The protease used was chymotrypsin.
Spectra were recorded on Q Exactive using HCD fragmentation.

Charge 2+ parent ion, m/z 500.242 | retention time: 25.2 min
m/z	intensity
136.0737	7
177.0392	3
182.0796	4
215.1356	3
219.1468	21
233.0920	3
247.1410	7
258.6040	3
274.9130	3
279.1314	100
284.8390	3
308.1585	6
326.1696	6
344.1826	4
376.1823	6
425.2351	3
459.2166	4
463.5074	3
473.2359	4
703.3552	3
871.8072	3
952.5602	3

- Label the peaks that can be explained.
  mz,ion
182.0796,y1 +Y
279.1314,y2 +P
247.1410,b2 +FV
376.1823,b3 +E
703.3552,b6-H2O
219.1468,a2
326.1696,internal-ELT-H2O
344.1826,internal-ELT
136.0737,imm Y

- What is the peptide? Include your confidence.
  FVELTMPY
Confidence: 95%

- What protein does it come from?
  Alpha-2-macroglobulin (A2M, Q7SIH1, Bos taurus), residues 795 to 802.

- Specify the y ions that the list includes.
  y1 and y2.